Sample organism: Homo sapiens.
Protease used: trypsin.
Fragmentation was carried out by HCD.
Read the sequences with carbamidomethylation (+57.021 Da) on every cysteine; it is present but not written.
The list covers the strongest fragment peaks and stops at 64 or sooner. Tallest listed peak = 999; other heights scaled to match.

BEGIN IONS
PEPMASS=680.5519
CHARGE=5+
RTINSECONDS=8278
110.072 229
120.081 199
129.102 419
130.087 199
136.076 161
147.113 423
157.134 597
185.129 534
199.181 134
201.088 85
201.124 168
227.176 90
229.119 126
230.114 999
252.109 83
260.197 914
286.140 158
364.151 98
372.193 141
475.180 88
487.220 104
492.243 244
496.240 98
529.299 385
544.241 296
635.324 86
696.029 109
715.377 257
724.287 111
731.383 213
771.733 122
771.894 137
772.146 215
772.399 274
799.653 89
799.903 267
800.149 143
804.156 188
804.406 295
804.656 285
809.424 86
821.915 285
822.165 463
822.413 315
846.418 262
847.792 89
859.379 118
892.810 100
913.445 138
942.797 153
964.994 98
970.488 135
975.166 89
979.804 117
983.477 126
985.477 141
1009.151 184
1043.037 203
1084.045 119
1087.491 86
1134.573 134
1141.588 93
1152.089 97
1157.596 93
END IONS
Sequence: IAEYMNHLIDIGVAGFRIDASKHMWPGDIK isolated at M+1
How sure: 90%
Not ruled out: none found
Modified residues: none
Molecular formula: C154H237N41O42S2
Theoretical neutral mass: 3396.7111 Da
Backbone bonds with an ion: 14 of 29
Precursor neutral mass: 3397.723 Da (M+1 peak)
Residues whose order the peaks leave open: I1-A2, E3-N6, D10-I11, G12-V13, A14-D19, A20-K22, P26-D28
Assigned peaks: 260.197 [y2+], 157.134 [a2+], 185.129 [b2+], 147.113 [y1+], 129.102 [y1-H2O+], 529.299 [y5+], 846.418 [y7+], 715.377 [y6+], 492.243 [y8++], 110.072 [imm. H], 1043.037 [y19++], 130.087 [y1-NH3+], 120.081 [imm. F], 136.076 [imm. Y], 286.140 [internal DIG], 983.477 [y8+], 771.733 [y21+++], 859.379 [b7+], 892.810 [y24+++], 964.994 [y17++], 364.151 [internal AEY], 635.324 [y11++], 809.424 [y22+++]